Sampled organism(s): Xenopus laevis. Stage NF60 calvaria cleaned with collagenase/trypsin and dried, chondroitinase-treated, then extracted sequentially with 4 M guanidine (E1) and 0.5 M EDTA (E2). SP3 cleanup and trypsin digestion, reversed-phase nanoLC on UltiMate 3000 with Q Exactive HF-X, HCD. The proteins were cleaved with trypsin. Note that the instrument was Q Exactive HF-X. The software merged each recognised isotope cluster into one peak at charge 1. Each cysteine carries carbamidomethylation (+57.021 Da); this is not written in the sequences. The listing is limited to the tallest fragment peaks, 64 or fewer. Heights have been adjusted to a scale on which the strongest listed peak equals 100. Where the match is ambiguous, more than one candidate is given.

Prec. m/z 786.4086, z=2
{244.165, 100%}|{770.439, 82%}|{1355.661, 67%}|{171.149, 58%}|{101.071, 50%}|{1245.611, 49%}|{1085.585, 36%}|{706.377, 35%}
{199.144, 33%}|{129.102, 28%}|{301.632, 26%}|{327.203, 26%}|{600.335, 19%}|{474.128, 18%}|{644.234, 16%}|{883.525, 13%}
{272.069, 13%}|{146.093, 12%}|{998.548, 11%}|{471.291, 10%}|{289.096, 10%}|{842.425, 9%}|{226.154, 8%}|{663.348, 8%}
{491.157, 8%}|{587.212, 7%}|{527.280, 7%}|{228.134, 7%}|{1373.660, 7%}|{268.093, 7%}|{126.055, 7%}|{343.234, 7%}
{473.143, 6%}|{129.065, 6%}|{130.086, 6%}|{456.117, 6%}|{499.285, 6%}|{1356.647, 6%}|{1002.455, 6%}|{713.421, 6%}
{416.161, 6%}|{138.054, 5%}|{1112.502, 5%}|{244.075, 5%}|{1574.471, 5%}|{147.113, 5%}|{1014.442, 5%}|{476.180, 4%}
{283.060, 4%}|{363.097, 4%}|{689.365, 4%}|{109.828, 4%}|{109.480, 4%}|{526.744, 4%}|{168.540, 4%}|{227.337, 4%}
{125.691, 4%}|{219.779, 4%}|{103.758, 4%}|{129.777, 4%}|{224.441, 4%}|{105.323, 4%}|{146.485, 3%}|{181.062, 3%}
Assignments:
147.11: y1 +K
244.17: y2 +P
343.23: y3 +V
471.29: y4 +Q
600.34: y5 +E
713.42: y6 +L
770.44: y7 +G
883.53: y8 +I
998.55: y9 +D
1085.59: y10 +S
1245.61: y11 +C
1373.66: y12 +Q
199.14: b2 +VV
327.20: b3 +Q
129.10: y1-H2O
130.09: y1-NH3
226.15: y2-H2O
1355.66: y12-H2O
1356.65: y12-NH3
171.15: a2
228.13: int VQ
289.10: int QC
363.10: int CSD
476.18: int CSDI
491.16: int QCSD
101.07: imm Q
Likeliest peptide: VVQCSDIGLEQVPK (prob. 0.99)
Elemental formula: C67H114N18O23S
Error: +0.1 ppm
Backbone bonds with an ion: 12 of 13
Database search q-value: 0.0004
Measured neutral mass: 1570.803 Da